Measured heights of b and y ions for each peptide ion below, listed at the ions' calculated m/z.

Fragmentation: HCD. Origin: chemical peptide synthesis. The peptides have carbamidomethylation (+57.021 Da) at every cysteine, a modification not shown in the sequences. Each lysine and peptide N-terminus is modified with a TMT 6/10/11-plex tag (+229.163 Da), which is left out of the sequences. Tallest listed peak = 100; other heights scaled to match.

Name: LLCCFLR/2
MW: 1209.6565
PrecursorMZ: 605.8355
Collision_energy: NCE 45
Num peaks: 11
175.119 100 y1
288.203 9 y2
343.254 61 b1
435.271 8 y3
456.338 58 b2
595.302 10 y4
616.369 48 b3
755.333 10 y5
776.400 30 b4
868.417 13 y6
923.468 4 b5

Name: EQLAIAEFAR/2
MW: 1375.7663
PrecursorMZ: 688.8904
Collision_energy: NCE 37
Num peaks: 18
175.119 73 y1
246.156 6 y2
359.213 50 b1
393.224 52 y3
487.271 47 b2
522.267 6 y4
593.304 17 y5
600.355 44 b3
671.393 100 b4
706.388 16 y6
777.425 35 y7
784.477 60 b5
855.514 45 b6
890.509 27 y8
984.556 65 b7
1018.568 45 y9
1131.625 14 b8
1202.662 14 b9

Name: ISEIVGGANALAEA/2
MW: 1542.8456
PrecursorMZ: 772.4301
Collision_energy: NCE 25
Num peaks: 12
219.098 27 y2
290.135 36 y3
343.254 9 b1
672.413 45 b4
771.481 100 b5
828.503 27 b6
885.524 18 b7
956.561 45 b8
1070.604 18 b9
1141.641 82 b10
1254.725 36 b11
1325.763 18 b12

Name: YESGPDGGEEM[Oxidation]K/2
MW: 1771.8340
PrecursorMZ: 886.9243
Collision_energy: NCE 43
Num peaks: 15
376.276 67 y1
393.234 93 b1
522.276 100 b2
609.308 44 b3
652.354 2 y3
666.330 34 b4
763.382 3 b5
781.396 5 y4
878.409 68 b6
895.439 3 y6
935.431 8 b7
992.452 9 b8
1121.495 13 b9
1164.540 4 y9
1250.537 7 b10

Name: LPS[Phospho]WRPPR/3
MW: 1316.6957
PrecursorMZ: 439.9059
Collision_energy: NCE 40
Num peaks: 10
175.119 51 y1
185.116 16 y3^2
263.166 5 y4^2
272.172 18 y2
343.254 91 b1
356.206 25 y5^2
369.224 100 y3
440.307 2 b2
525.326 1 y4
711.405 2 y5

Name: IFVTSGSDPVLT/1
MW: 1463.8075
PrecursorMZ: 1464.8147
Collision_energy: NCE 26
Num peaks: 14
343.254 4 b1
429.271 2 y4
490.323 5 b2
589.391 12 b3
690.439 10 b4
777.471 8 b5
834.492 5 b6
876.431 2 y9
921.524 10 b7
1036.551 100 b8
1122.568 2 y11
1133.604 3 b9
1232.672 19 b10
1345.756 28 b11

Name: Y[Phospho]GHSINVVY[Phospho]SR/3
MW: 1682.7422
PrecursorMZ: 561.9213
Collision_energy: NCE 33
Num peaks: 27
175.119 8 y1
262.151 6 y2
302.628 2 y4^2
334.144 91 b3^2
352.162 2 y5^2
377.660 100 b4^2
409.184 1 y6^2
434.202 21 b5^2
473.200 3 b1
491.223 98 b6^2
505.181 33 y3
509.242 1 y8^2
530.221 4 b2
540.758 35 b7^2
577.771 1 y9^2
590.292 6 b8^2
604.249 79 y4
667.280 20 b3
703.317 41 y5
711.807 2 b9^2
754.312 8 b4
755.323 4 b10^2
817.360 91 y6
867.396 1 b5
930.444 14 y7
981.439 2 b6
1017.477 8 y8

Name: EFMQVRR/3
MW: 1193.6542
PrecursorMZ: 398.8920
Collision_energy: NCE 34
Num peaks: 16
175.119 60 y1
215.648 3 y3^2
279.677 3 y4^2
331.220 23 y2
345.197 3 y5^2
359.213 100 b1
418.732 27 y6^2
430.288 4 y3
506.281 67 b2
510.779 15 b6^2
558.347 3 y4
637.322 18 b3
689.388 2 y5
765.380 6 b4
836.456 2 y6
864.449 3 b5

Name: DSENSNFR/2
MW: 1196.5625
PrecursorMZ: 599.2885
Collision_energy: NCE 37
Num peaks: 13
175.119 100 y1
322.187 20 y2
345.197 45 b1
432.229 22 b2
523.262 10 y4
561.272 55 b3
637.305 38 y5
675.315 47 b4
762.347 31 b5
766.348 13 y6
853.380 82 y7
876.390 55 b6
1023.458 28 b7